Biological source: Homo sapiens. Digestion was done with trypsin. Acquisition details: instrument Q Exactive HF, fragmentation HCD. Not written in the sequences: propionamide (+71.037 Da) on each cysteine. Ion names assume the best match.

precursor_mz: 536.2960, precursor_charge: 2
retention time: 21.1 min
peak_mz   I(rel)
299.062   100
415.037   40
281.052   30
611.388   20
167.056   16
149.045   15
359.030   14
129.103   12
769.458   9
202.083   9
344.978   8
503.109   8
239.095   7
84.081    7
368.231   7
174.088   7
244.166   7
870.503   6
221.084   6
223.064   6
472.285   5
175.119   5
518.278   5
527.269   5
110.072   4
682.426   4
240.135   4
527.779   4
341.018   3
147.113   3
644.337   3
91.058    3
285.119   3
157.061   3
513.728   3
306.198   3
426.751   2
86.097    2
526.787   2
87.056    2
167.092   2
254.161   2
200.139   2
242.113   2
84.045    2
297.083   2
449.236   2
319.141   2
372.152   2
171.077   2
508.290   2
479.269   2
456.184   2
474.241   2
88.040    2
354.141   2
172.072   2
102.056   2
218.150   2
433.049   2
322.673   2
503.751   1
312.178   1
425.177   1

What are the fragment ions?
147.113 [y1] | 244.166 [y2] | 611.388 [y6] | 306.198 [y6++] | 682.426 [y7] | 769.458 [y8] | 870.503 [y9] | 479.269 [y10++] | 202.083 [b2] | 129.103 [y1-H2O] | 426.751 [y9-H2O++] | 285.119 [b3-H2O] | 372.152 [b4-H2O] | 87.056 [a1] | 174.088 [a2] | 527.779 [parent-NH3++] | 84.081 [imm(K-NH3)]

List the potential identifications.
NSTSAPAAKPK (confident)

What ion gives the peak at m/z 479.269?
m/z 479.269: y10++, the last 10 residues (STSAPAAKPK), charge 2+.

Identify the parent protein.
Histone H1.0 (H1-0, P07305), residues 4 to 14.

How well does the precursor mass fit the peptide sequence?
+5.1 ppm, based on a calculated m/z of 536.2933.

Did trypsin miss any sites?
It has none.